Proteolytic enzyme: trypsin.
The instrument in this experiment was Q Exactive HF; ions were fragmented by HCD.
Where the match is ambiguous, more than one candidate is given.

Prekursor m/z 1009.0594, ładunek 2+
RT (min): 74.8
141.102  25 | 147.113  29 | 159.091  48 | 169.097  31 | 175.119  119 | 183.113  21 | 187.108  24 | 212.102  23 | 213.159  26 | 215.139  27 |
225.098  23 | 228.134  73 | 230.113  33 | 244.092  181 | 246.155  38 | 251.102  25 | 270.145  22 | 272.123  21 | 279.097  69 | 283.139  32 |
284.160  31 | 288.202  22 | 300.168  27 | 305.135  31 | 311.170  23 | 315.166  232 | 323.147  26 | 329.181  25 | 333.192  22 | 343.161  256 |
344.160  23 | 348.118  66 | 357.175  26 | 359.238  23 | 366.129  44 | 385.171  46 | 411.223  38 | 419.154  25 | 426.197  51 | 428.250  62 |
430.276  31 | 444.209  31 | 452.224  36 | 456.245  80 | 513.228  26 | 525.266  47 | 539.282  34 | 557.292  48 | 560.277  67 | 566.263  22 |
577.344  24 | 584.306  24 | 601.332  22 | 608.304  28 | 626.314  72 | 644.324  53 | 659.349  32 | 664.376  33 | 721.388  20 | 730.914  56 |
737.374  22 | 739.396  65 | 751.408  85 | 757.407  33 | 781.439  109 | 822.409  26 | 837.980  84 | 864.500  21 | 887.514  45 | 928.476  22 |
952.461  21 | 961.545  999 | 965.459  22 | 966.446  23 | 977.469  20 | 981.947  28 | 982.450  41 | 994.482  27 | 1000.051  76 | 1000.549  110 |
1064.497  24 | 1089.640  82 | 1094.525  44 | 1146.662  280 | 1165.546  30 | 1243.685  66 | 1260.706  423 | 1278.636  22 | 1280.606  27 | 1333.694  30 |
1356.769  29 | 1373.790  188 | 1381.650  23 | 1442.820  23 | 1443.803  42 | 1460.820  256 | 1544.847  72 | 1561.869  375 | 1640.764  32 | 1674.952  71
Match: AGDVITSLNGKPISSFAALR, probability 0.99
Molecular formula: C89H149N25O28
Precursor mass error: +1.9 ppm
Bond coverage: 17 of 19
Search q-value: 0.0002
Residues whose order the peaks leave open: A1-D3
Fragment assignments:
961.545  y9
1260.706  y12
1561.869  y15
1146.662  y11
343.161  b4
1460.820  y14
315.166  a4
1373.790  y13
244.092  b3
175.119  y1
1000.549  parent-NH3 2+
781.439  y15 2+
751.408  y7
837.980  y16 2+
1089.640  y10
456.245  b5
1000.051  parent-H2O 2+
228.134  int(LN)
626.314  b7-H2O
1544.847  y15-NH3
1674.952  y16
1243.685  y12-NH3
739.396  b8-H2O
428.250  a5
730.914  y14 2+
644.324  b7
557.292  b6
887.514  y17 2+
1443.803  y14-NH3
539.282  b6-H2O
664.376  y6
757.407  b8
430.276  y4
1356.769  y13-NH3
300.168  int(NGK)
215.139  int(IT)
213.159  int(VI)
577.344  y5
359.238  y3
1442.820  y14-H2O
928.476  b10
288.202  y2
864.500  y8
272.123  int(GDV)